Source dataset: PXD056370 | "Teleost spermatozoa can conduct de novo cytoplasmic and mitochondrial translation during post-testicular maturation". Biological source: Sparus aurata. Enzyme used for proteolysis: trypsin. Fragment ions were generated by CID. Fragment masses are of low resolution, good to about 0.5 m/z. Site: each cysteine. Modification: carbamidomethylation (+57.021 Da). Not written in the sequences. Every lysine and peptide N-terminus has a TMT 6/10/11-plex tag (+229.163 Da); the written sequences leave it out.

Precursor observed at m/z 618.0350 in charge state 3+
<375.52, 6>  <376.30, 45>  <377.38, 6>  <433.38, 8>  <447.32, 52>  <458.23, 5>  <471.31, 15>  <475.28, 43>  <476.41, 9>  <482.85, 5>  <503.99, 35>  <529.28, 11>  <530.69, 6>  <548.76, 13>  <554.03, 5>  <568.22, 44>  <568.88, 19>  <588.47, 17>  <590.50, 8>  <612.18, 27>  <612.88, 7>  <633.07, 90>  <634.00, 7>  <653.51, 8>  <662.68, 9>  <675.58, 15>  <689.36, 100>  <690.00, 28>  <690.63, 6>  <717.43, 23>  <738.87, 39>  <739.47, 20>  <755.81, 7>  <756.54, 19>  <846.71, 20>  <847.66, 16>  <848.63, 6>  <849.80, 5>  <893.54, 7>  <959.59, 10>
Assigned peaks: y1+ +K 376.30, y2+ +V 475.28, y3+ +L 588.47, y4+ +E 717.43, y6+ +LE 959.59, y7++ +H 548.76, y9++ +QV 662.68, b3+ +LAD 529.28, b5+ +QV 756.54, b6+ +H 893.54, b6++ 447.32, b7++ +L 503.99, b8++ +E 568.22, b9++ +E 633.07, b10++ +L 689.36, b11++ +V 738.87, y2-NH3+ 458.23, y6-H2O++ 471.31, y9-H2O++ 653.51, p-H2O+++ 612.18, y1+ iso1 377.38, y2+ iso1 476.41
Match: LADQVHLEELVK
How sure: secure
Molecular formula: C78[13C]8H144N18[15N]2O24; Theoretical neutral mass: 1851.0871 Da; Error: -2.1 ppm; Explained intensity: 76%; Bonds covered: 8 of 11; Protein: Xaa-Pro dipeptidase (PEPD, A0A671XC45); Taxon: Sparus aurata; Observed mass: 1851.083 Da